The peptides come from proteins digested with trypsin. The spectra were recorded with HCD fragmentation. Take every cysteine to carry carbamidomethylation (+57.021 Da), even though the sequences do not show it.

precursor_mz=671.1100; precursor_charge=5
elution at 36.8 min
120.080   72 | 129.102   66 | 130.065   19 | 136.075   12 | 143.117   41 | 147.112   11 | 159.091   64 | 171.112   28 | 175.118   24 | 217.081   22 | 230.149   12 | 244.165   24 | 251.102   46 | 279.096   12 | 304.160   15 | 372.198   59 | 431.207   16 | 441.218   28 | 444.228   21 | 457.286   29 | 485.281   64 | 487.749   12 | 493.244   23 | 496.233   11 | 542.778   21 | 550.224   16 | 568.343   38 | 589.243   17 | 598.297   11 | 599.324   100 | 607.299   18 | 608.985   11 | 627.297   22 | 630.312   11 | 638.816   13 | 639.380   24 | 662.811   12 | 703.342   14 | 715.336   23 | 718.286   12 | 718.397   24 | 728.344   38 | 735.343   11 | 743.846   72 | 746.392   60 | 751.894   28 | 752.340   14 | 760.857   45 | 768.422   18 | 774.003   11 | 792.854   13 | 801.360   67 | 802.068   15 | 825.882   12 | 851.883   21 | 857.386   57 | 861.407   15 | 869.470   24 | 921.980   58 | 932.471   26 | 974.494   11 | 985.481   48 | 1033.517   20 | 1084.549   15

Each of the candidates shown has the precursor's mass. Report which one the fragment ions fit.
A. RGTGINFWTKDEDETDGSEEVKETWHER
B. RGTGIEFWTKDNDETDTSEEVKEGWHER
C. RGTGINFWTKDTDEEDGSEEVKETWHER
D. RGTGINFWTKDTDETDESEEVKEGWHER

Select A (RGTGINFWTKDEDETDGSEEVKETWHER).

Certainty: almost certain, 99%
Peak labels: 175.118 y(1), 304.160 y(2), 441.218 y(3), 627.297 y(4), 728.344 y(5), 857.386 y(6), 985.481 y(7), 493.244 y(7)(2+), 1084.549 y(8), 542.778 y(8)(2+), 607.299 y(9)(2+), 715.336 y(11)(2+), 743.846 y(12)(2+), 496.233 y(12)(3+), 801.360 y(13)(2+), 851.883 y(14)(2+), 372.198 b(4), 485.281 b(5), 599.324 b(6), 746.392 b(7), 932.471 b(8), 1033.517 b(9), 703.342 b(12)(2+), 760.857 b(13)(2+), 598.297 y(9)-H2O(2+), 662.811 y(10)-H2O(2+), 792.854 y(13)-NH3(2+), 630.312 b(11)-NH3(2+), 752.340 b(13)-NH3(2+), 457.286 a(5), 718.397 a(7), 143.117 internal-GI-CO, 171.112 internal-GI, 217.081 internal-TD, 230.149 internal-TK, 120.080 immonium F, 159.091 immonium W